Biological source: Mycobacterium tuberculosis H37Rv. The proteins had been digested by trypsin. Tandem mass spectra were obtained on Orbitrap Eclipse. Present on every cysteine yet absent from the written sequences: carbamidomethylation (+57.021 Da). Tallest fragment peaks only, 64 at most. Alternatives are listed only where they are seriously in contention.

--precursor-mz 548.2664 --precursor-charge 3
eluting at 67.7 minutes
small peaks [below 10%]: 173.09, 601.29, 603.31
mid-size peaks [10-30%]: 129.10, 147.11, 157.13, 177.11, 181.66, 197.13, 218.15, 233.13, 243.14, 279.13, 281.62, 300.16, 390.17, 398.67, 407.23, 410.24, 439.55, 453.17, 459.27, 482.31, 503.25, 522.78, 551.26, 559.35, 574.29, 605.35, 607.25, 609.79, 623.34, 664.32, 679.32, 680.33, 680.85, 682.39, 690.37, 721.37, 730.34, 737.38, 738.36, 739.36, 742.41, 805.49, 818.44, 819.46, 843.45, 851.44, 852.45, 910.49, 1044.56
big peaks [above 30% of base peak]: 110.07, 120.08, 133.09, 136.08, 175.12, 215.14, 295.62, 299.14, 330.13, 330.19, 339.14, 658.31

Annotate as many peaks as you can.
y1 at 147.11, y2 at 218.15, y5 at 559.35, y7 at 819.46, y7++ at 410.24, b4 at 453.17, b5++ at 295.62, b6++ at 339.14, b10++ at 607.25, y1-H2O at 129.10, b6-H2O++ at 330.13, int. PYE at 390.17, int. PYEI at 503.25, imm. H at 110.07, imm. F at 120.08, imm. Y at 136.08

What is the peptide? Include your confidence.
1. HDAEHSFPYEIVAK - high

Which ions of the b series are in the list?
b4, b5, b6 and b10.

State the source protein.
Possible acyl-CoA dehydrogenase FadE19 (MMGC) (fadE19, I6Y0W5), residues 39 to 52.

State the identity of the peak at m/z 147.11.
Assignment for m/z 147.11: y1, i.e. the last residue (K), charge 1+.